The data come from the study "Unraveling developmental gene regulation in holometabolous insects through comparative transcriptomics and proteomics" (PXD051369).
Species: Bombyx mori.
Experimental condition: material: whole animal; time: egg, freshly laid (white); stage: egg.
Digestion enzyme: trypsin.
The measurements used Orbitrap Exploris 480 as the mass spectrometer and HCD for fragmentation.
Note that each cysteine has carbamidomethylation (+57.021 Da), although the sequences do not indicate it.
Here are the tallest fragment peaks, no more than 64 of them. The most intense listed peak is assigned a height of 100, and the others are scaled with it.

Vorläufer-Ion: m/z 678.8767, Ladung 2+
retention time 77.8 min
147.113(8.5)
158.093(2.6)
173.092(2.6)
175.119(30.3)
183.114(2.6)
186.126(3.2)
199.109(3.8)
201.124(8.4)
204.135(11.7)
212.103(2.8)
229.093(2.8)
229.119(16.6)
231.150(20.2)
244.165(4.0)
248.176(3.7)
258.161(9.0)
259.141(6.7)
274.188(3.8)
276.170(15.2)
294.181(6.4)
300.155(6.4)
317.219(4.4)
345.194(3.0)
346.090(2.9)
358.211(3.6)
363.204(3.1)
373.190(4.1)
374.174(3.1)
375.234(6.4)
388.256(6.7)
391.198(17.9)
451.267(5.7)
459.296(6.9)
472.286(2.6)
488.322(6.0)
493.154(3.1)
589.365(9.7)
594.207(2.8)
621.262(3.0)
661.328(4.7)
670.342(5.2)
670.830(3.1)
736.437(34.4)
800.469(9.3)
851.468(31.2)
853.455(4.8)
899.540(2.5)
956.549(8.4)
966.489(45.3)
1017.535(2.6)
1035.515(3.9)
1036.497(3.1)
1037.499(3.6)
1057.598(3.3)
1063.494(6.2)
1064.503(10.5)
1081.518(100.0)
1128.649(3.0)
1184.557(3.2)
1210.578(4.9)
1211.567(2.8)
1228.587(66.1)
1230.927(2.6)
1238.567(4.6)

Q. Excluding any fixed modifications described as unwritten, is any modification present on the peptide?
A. No modification to report.

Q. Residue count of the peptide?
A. 14 residues in total.

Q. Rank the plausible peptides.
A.
  LDATGVNNIAALGK	firm, 99%

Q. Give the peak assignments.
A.
ion	m/z
y1	147.113
y2	204.135
y3	317.219
y4	388.256
y5	459.296
y8	800.469
y9	899.540
y10	956.549
y11	1057.598
y12	1128.649
b2	229.119
b3	300.155
a2	201.124

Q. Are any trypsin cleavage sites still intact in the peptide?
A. None present.

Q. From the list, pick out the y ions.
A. y1, y2, y3, y4, y5, y8, y9, y10, y11 and y12.

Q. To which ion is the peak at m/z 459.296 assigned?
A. m/z 459.296 is identified as y5, representing the last 5 residues (AALGK), charge 1+.